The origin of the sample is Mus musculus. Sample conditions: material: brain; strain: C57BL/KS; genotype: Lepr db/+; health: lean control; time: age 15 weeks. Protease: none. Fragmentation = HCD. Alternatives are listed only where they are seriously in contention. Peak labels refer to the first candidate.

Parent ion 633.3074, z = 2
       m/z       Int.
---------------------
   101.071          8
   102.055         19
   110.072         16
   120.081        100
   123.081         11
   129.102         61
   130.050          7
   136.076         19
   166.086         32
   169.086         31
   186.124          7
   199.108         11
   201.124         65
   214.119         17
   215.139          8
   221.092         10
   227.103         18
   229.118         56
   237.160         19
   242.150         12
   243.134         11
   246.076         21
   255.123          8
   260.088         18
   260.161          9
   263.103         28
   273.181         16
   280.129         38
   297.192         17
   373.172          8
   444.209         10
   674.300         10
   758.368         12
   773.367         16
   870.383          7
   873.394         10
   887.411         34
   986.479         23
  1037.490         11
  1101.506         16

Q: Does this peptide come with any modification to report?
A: No reportable modification.

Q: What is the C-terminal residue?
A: F, phenylalanine.

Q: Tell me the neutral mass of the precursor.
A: The neutral mass is 1264.600 Da, from (m/z − 1.00728) × 2.

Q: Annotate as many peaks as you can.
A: y1 166.09, y2 280.13, y9 1037.49, b2 229.12, b6 674.30, b7 773.37, b8 887.41, b8 2+ 444.21, b9 986.48, y2-NH3 263.10, b8-NH3 870.38, a2 201.12, internal VN-CO 186.12, internal VN 214.12, immonium E 102.06, immonium F 120.08

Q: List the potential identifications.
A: VEDSKDVNVNF, probability 99%

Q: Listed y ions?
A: y1, y2 and y9.

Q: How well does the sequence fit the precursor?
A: Taking 633.3040 as the calculated m/z, the error equals +5.3 ppm.

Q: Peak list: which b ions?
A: b2, b6, b7, b8 and b9.

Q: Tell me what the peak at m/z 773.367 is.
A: The m/z 773.367 peak is b7, meaning the first 7 residues (VEDSKDV), charge 1+.